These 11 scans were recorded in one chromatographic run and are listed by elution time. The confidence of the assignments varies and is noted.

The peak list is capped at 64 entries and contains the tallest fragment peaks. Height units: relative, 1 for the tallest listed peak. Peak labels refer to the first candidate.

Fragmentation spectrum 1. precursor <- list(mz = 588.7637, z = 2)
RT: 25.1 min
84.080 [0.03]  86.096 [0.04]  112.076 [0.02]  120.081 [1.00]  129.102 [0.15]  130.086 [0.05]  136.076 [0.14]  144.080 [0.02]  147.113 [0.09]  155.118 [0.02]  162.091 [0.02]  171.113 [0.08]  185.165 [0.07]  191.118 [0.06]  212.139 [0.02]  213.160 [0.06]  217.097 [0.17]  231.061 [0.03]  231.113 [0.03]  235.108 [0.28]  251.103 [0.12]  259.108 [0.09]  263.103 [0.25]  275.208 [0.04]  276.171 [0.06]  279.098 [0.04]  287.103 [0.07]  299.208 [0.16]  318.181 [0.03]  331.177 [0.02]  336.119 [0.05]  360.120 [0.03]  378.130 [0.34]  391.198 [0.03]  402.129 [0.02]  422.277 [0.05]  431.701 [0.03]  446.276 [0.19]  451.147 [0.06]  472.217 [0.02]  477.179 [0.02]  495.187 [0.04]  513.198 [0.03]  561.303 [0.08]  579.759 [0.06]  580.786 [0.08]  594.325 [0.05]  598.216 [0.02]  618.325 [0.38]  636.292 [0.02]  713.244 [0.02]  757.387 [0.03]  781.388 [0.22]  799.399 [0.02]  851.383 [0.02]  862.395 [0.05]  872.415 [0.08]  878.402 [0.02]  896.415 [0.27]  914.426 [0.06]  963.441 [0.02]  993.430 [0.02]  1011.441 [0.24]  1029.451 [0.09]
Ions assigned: no ion series assigned
Likeliest peptide: none found

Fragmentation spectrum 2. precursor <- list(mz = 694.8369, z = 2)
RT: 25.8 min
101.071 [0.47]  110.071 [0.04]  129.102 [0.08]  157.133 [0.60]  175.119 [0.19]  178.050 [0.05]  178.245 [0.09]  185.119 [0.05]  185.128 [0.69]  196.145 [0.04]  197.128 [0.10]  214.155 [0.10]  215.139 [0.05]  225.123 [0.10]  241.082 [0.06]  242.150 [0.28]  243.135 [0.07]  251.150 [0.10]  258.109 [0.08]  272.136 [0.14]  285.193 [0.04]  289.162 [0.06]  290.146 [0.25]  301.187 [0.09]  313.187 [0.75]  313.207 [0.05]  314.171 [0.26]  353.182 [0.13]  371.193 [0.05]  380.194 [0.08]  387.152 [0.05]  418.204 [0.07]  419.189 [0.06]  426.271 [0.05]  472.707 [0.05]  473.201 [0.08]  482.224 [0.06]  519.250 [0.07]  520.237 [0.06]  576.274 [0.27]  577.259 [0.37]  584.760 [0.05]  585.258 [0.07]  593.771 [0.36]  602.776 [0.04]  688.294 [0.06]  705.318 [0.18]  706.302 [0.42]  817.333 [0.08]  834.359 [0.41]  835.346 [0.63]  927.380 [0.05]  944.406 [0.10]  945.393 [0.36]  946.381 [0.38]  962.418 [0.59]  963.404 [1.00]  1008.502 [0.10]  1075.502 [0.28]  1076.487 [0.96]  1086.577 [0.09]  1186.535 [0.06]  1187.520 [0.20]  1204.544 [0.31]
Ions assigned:
ion	m/z
immonium Q	101.071
a2+	157.133
y1+	175.119
b2+	185.128
LQ-CO internal	214.155
LQ internal	242.150
QE internal	258.109
y2-H2O+	272.136
a3+	285.193
y2+	290.146
b3+	313.187
IQE-H2O internal	353.182
IQE internal	371.193
QEE internal	387.152
y3+	419.189
b4+	426.271
y8-H2O++	473.201
y4+	520.237
y5+	577.259
y10-H2O++	593.771
y10++	602.776
y6-H2O+	688.294
y6+	706.302
y7-H2O+	817.333
y7+	835.346
y8-H2O+	945.393
y8-NH3+	946.381
y8+	963.404
y9+	1076.487
y10-H2O+	1186.535
y10-NH3+	1187.520
y10+	1204.544
Likeliest peptide: ALQIQEEGTEN[Deamidated]R
Match confidence: probable
Other contenders: none close

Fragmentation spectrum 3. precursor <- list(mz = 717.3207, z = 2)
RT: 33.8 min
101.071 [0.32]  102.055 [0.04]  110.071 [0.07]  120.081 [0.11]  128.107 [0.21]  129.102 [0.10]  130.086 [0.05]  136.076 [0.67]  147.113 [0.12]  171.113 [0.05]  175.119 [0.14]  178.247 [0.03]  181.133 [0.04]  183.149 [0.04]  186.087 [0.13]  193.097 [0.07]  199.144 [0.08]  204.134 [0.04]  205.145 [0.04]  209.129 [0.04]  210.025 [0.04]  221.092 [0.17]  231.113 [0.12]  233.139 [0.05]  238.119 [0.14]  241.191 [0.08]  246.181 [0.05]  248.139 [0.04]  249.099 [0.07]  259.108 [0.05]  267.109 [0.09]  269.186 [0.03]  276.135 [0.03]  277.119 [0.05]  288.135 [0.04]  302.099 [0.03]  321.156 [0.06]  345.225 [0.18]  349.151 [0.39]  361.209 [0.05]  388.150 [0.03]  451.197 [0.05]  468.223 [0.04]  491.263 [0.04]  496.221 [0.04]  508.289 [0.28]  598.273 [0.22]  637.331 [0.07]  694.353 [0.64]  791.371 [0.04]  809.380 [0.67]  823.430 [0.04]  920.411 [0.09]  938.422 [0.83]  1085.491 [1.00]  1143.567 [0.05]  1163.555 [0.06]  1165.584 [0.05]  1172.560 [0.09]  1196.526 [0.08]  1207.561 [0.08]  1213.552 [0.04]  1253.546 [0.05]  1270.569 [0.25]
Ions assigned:
ion	m/z
immonium Q	101.071
immonium E	102.055
immonium F	120.081
immonium Y	136.076
GI internal	171.113
y1+	175.119
GQ internal	186.087
a2+	193.097
b2+	221.092
QF-CO internal	248.139
FE-H2O internal	259.108
QF internal	276.135
FE internal	277.119
EDG internal	302.099
a3+	321.156
y3+	345.225
b3+	349.151
a4+	468.223
y4-NH3+	491.263
b4+	496.221
y4+	508.289
y10-H2O++	598.273
y5+	637.331
y6+	694.353
y7-H2O+	791.371
y7+	809.380
y8-H2O+	920.411
y8+	938.422
y9+	1085.491
y10-NH3+	1196.526
y10+	1213.552
y11-NH3+	1253.546
y11+	1270.569
Likeliest peptide: YGQFEDGEYGIR
Match confidence: secure
Other contenders: none close

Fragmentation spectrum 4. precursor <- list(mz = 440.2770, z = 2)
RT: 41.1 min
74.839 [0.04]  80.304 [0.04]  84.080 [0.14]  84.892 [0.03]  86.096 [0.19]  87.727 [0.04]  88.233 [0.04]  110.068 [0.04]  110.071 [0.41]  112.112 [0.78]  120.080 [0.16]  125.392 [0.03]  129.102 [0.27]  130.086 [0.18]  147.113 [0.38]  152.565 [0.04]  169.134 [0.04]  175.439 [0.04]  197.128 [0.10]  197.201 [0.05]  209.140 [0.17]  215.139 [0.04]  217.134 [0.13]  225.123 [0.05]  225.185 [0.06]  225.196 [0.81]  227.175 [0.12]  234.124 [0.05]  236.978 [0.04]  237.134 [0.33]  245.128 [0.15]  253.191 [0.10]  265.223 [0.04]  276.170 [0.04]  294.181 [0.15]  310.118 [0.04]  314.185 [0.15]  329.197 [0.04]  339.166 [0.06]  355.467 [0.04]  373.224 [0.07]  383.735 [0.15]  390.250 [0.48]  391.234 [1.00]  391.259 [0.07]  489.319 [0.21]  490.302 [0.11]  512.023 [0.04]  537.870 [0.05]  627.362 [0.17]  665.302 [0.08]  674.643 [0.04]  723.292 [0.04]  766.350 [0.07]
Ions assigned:
ion	m/z
immonium K-NH3	84.080
immonium L/I	86.096
immonium H	110.071
a1+	112.112
immonium F	120.080
y1-H2O+	129.102
y1-NH3+	130.086
y1+	147.113
VP-CO internal	169.134
VP internal	197.128
HV-CO internal	209.140
PF-CO internal	217.134
a2+	225.196
HV internal	237.134
PF internal	245.128
b2+	253.191
y2-H2O+	276.170
y2+	294.181
y5++	314.185
y3-H2O+	373.224
b3+	390.250
y3+	391.234
b4+	489.319
y4+	490.302
y5+	627.362
Likeliest peptide: [Delta:H(2)C(2)]-LLHVPFK
Match confidence: favoured
Other contenders: none close

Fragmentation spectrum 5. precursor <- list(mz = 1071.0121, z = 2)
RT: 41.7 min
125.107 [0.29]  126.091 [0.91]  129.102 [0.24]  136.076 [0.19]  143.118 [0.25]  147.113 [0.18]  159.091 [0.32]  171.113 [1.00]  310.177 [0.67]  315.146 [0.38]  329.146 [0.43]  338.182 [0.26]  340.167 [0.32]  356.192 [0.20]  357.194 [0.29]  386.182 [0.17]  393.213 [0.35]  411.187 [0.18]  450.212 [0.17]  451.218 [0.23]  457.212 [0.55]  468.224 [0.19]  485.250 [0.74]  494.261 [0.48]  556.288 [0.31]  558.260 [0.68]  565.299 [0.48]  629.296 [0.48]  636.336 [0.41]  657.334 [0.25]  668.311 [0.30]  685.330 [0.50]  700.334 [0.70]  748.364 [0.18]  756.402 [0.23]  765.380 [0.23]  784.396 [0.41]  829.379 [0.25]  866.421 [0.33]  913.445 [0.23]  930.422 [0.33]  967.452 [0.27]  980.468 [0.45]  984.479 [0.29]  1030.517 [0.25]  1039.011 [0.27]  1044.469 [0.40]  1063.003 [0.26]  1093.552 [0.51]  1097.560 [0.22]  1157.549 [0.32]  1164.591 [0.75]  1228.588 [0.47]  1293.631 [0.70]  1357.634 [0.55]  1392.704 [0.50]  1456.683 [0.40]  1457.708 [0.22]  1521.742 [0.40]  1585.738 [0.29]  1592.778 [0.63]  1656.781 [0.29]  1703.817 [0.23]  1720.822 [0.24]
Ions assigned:
ion	m/z
y1-H2O+	129.102
immonium Y	136.076
a1+	143.118
y1+	147.113
immonium W	159.091
b1+	171.113
y2+	310.177
WQ internal	315.146
QAE internal	329.146
b2-NH3+	340.167
b2+	357.194
WQA internal	386.182
y3-CH4SO+	393.213
y3+	457.212
b3-NH3+	468.224
b3+	485.250
y4-CH4SO+	494.261
b4+	556.288
y4+	558.260
y5-CH4SO+	565.299
y5+	629.296
y6-CH4SO+	636.336
a5+	657.334
b5-NH3+	668.311
b5+	685.330
y6+	700.334
b13-NH3++	748.364
a6+	756.402
y7-CH4SO+	765.380
b6+	784.396
y7+	829.379
y8-CH4SO+	866.421
b7+	913.445
y8+	930.422
b8-NH3+	967.452
y9-CH4SO+	980.468
b8+	984.479
precursor-CH4SO++	1039.011
y9+	1044.469
y10-CH4SO+	1093.552
b9+	1097.560
y10+	1157.549
y11-CH4SO+	1164.591
y11+	1228.588
y12-CH4SO+	1293.631
y12+	1357.634
y13-CH4SO+	1392.704
y13+	1456.683
y14-CH4SO+	1521.742
y14+	1585.738
y15-CH4SO+	1592.778
y15+	1656.781
Likeliest peptide: [Acetyl]-KWQAEVEALNTEAATM[Oxidation]YK
Match confidence: probable
Other contenders: none close

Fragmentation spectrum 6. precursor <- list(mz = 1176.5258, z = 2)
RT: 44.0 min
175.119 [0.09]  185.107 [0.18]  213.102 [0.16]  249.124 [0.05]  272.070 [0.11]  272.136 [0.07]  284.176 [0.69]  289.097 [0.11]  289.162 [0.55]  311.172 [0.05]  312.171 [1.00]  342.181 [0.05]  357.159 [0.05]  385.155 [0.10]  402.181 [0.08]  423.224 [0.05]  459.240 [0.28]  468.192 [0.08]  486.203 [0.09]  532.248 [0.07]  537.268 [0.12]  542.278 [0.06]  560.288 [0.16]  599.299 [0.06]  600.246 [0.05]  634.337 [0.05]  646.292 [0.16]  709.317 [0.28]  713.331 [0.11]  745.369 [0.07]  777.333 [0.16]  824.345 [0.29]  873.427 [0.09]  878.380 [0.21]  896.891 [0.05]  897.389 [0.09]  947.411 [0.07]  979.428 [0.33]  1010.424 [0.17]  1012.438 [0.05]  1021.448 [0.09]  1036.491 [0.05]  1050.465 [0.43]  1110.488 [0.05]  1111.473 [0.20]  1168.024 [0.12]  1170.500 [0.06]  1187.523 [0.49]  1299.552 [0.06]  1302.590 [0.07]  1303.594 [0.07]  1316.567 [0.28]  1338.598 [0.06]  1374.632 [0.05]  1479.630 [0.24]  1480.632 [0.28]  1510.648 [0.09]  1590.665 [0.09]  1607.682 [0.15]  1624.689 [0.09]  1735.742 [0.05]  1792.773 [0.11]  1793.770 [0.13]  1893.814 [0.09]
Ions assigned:
ion	m/z
y1+	175.119
FT internal	249.124
y2-NH3+	272.136
a2+	284.176
y2+	289.162
b2+	312.171
b3+	459.240
y4+	532.248
b4-H2O+	542.278
b4+	560.288
b5-H2O+	599.299
y5+	646.292
b6+	745.369
y6+	777.333
b7+	873.427
y7+	878.380
y15++	896.891
y15++ 13C	897.389
y16++	947.411
y8+	979.428
y17-NH3++	1012.438
b8+	1036.491
y9+	1050.465
precursor-NH3++	1168.024
y10-NH3+	1170.500
y10+	1187.523
y11-NH3+	1299.552
b10+	1302.590
b10+ 13C	1303.594
y11+	1316.567
y12+	1479.630
y12+ 13C	1480.632
y13-NH3+	1590.665
y13+	1607.682
y14+	1735.742
y15+	1792.773
y15+ 13C	1793.770
y16+	1893.814
Likeliest peptide: [Delta:H(2)C(2)]-VWFTGQQYEHATTMNQDNR
Match confidence: probable
Other contenders: none close

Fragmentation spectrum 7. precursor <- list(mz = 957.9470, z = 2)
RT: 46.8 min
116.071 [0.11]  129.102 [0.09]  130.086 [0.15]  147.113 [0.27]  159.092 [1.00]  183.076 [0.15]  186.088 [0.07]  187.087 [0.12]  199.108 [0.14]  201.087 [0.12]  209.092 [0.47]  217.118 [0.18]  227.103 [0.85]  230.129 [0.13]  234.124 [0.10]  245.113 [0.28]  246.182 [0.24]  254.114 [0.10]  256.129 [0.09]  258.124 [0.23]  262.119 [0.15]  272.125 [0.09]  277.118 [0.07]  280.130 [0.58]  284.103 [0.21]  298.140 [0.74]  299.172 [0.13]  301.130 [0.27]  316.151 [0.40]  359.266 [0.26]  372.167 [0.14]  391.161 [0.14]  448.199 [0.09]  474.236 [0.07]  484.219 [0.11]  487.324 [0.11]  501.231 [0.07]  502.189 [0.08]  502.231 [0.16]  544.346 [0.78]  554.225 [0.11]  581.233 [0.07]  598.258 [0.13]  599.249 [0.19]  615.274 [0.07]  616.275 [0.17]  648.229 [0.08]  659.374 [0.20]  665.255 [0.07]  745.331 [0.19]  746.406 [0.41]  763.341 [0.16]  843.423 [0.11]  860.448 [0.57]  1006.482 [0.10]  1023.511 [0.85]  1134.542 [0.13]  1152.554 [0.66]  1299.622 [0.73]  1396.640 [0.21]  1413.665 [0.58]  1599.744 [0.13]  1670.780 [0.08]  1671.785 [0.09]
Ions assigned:
ion	m/z
a1+	116.071
y1-H2O+	129.102
y1-NH3+	130.086
y1+	147.113
immonium W	159.092
GQ internal	186.088
a2+	217.118
b2-H2O+	227.103
AW-CO internal	230.129
NF-CO internal	234.124
b2+	245.113
y2+	246.182
AW internal	258.124
NF internal	262.119
FE internal	277.118
b3-H2O+	298.140
GQL internal	299.172
WN internal	301.130
b3+	316.151
y3+	359.266
AWN internal	372.167
NFE internal	391.161
WNF internal	448.199
a4+	474.236
b4-H2O+	484.219
y4+	487.324
b4+	502.231
y5+	544.346
NFEY internal	554.225
b5-H2O+	598.258
b5-NH3+	599.249
b5+	616.275
y6+	659.374
b6-H2O+	745.331
y7+	746.406
b6+	763.341
y8-NH3+	843.423
y8+	860.448
y9-NH3+	1006.482
y9+	1023.511
y10-H2O+	1134.542
y10+	1152.554
y11+	1299.622
y12-NH3+	1396.640
y12+	1413.665
y13+	1599.744
y14+	1670.780
y14+ 13C	1671.785
Likeliest peptide: [Acetyl]-TTAWNFEYNSDGQLVK
Match confidence: favoured
Other contenders: none close

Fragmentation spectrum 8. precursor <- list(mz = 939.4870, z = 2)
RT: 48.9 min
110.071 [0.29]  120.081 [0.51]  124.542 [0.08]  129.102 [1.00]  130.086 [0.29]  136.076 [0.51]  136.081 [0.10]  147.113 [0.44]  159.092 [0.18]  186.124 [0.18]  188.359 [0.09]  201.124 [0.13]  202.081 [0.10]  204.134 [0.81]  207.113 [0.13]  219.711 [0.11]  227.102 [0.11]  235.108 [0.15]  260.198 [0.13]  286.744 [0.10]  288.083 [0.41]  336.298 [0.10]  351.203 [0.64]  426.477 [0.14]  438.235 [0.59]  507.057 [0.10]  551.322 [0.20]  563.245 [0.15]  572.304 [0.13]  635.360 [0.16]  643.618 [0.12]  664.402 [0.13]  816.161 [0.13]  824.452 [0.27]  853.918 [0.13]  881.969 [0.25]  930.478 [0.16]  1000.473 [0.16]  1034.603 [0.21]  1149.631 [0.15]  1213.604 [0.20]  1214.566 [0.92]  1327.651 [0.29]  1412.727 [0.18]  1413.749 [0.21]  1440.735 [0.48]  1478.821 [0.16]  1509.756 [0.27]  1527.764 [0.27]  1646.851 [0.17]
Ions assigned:
ion	m/z
immonium F	120.081
y1-H2O+	129.102
y1-NH3+	130.086
y1+	147.113
y2-H2O+	186.124
LS internal	201.124
y2+	204.134
SF-CO internal	207.113
SF internal	235.108
b3+	288.083
y3+	351.203
y4+	438.235
y5+	551.322
y6+	664.402
y15++	824.452
y16++	881.969
precursor-H2O++	930.478
b9+	1000.473
y9+	1034.603
y10+	1149.631
b11+	1214.566
b12+	1327.651
b13+	1440.735
b14-H2O+	1509.756
b14+	1527.764
Likeliest peptide: DN[Deamidated]GLTNIDRVDILSFGK
Match confidence: secure
Other contenders: none close

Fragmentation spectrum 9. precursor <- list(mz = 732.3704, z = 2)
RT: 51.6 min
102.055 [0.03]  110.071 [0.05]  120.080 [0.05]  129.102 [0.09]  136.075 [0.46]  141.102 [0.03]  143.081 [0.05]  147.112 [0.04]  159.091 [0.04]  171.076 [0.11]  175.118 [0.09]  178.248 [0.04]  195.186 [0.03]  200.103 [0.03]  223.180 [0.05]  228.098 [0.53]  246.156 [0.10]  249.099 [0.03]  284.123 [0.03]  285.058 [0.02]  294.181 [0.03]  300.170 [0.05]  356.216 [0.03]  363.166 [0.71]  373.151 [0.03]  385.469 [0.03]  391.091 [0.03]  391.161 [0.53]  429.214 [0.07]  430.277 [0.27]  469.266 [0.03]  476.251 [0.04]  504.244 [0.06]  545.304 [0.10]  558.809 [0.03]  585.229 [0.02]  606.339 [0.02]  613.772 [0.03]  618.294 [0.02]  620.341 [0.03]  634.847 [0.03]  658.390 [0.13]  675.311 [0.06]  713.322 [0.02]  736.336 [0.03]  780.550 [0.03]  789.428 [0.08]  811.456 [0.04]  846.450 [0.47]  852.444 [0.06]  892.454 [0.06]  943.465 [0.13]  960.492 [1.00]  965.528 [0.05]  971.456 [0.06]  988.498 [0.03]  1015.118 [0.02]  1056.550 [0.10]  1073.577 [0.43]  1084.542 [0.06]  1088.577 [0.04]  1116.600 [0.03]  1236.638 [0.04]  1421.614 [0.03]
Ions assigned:
ion	m/z
immonium Y	136.075
a2+	143.081
b2+	171.076
y1+	175.118
a3+	200.103
b3+	228.098
y2+	246.156
a4+	363.166
b4-H2O+	373.151
b4+	391.161
y4+	430.277
a5+	476.251
b5+	504.244
y5+	545.304
b6+	618.294
y6+	658.390
b7+	675.311
y7+	789.428
y8+	846.450
y9-NH3+	943.465
y9+	960.492
y10-NH3+	1056.550
y10+	1073.577
y11+	1236.638
Likeliest peptide: [Delta:H(2)C(2)]-SGGYINGMLDAIAR
Match confidence: probable
Other contenders: none close

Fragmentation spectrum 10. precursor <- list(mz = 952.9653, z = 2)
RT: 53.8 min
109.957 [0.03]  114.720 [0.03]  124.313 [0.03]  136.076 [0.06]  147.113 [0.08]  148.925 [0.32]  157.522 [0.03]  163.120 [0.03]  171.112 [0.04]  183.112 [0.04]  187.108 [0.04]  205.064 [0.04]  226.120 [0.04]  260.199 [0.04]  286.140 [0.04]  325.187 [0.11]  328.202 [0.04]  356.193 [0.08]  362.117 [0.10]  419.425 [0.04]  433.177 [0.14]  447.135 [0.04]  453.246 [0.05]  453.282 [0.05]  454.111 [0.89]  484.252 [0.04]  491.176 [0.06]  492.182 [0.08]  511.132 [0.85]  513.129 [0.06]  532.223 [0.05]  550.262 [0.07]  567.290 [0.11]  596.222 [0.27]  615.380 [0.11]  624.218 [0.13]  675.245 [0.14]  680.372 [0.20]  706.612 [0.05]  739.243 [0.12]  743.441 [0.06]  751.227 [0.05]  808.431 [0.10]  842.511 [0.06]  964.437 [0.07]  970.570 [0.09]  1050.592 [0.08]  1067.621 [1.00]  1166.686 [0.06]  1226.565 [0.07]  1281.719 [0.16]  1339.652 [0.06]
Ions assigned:
ion	m/z
immonium Y	136.076
y1+	147.113
GI internal	171.112
M[Oxidation]G internal	205.064
PGA internal	226.120
y2+	260.199
GID internal	286.140
VPGA internal	325.187
QNI internal	356.193
M[Oxidation]GID internal	433.177
b4-CH4SO+	447.135
PGAVQ internal	453.246
b3+	454.111
QNIQ internal	484.252
b4+	511.132
PGAVQN internal	567.290
a5+	596.222
y5+	615.380
b5+	624.218
b6-CH4SO+	675.245
b6+	739.243
y6+	743.441
y7+	842.511
y9+	970.570
y10-NH3+	1050.592
y10+	1067.621
y11+	1166.686
y12+	1281.719
Likeliest peptide: C[Pyro-carbamidomethyl]YM[Oxidation]GIDVPGAVQNIQLK
Match confidence: favoured
Other contenders: none close

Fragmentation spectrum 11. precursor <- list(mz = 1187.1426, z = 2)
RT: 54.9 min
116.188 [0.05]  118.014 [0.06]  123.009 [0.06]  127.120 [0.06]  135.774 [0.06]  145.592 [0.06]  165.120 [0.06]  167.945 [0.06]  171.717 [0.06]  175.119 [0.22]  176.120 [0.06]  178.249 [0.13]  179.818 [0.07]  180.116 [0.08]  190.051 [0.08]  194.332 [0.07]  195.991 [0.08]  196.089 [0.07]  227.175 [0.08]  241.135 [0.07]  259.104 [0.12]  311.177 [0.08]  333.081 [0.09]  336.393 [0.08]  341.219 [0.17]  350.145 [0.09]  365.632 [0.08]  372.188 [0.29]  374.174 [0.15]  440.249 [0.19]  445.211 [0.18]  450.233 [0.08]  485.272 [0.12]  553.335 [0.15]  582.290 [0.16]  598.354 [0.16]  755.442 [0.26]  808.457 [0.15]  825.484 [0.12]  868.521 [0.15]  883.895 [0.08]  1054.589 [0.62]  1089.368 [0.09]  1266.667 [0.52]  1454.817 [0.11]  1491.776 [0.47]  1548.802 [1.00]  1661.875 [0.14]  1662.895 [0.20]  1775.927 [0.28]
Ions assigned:
ion	m/z
y1+	175.119
y1+ 13C	176.120
LL internal	227.175
b3+	259.104
NLL internal	341.219
b4+	372.188
b5+	485.272
b6+	598.354
y7+	755.442
b8-NH3+	808.457
b8+	825.484
y8+	868.521
y10+	1054.589
y12+	1266.667
y14+	1491.776
y15+	1548.802
y16+	1661.875
y17+	1775.927
Likeliest peptide: GSNLLLNIGPQPN[Deamidated]GELPALALDR
Match confidence: secure
Other contenders: none close

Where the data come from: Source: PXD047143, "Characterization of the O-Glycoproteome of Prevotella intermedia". Sampled organism(s): Prevotella intermedia ATCC 25611 = DSM 20706. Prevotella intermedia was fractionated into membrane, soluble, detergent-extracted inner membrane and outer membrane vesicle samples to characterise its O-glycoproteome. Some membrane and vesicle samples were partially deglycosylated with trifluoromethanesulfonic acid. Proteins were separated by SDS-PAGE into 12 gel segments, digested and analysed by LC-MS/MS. Experimental condition: strain: ATCC 25611. The protease here was trypsin. The peptides were measured on Orbitrap Fusion Lumos.